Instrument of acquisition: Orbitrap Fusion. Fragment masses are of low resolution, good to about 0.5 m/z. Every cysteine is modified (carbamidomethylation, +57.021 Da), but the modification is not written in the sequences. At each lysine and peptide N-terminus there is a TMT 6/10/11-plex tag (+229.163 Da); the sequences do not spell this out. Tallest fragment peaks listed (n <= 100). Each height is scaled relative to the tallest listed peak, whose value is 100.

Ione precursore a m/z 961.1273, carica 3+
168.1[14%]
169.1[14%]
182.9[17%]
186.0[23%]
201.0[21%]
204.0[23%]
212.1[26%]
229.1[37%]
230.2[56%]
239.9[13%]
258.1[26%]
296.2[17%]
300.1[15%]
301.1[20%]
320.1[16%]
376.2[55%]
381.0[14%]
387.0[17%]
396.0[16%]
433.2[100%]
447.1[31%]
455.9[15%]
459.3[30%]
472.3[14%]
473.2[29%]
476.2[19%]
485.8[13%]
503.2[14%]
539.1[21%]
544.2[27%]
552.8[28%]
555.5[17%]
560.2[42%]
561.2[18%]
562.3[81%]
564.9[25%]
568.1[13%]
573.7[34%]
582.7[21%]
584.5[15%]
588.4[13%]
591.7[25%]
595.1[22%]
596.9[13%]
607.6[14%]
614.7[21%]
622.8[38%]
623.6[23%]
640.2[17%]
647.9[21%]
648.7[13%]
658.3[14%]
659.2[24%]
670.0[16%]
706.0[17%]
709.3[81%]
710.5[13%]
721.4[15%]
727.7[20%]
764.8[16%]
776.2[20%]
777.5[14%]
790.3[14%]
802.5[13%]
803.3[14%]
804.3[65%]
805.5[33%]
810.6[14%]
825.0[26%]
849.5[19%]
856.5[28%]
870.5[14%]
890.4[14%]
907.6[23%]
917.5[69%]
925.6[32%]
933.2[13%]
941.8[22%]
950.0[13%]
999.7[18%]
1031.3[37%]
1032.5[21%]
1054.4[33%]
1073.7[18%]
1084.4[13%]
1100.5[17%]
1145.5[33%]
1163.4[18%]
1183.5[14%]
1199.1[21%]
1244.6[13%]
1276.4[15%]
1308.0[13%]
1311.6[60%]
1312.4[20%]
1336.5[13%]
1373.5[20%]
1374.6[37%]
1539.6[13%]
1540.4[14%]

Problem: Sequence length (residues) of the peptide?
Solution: It contains 20 residues.

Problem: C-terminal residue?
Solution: Lysine, K.

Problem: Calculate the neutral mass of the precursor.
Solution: That works out to 2880.360 Da: (m/z − 1.00728) × 3.

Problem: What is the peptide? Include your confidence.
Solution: ENSPFLNNVEVEQES(ph)FFEGK
Reliability: 99%

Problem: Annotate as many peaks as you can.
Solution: 376.2 = y1, 433.2 = y2, 562.3 = y3, 709.3 = y4, 473.2 = b2, 560.2 = b3, 804.3 = b5, 917.5 = b6, 459.3 = b6++, 1031.3 = b7, 1145.5 = b8, 1244.6 = b9, 622.8 = b9++, 544.2 = y3-H2O, 1054.4 = y7-H3PO4, 1311.6 = y9-H3PO4, 856.5 = y5 or b13-H2O++, 925.6 = y13++ or y6-H3PO4, 561.2 = b3 isotope, 805.5 = b5 isotope

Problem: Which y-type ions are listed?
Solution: y1, y2, y3 and y4.

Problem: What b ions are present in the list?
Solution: b2, b3, b5, b6, b7, b8 and b9.

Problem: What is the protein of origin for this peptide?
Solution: Solute carrier family 12 member 7 (SLC12A7, Q9Y666), residues 48 to 67.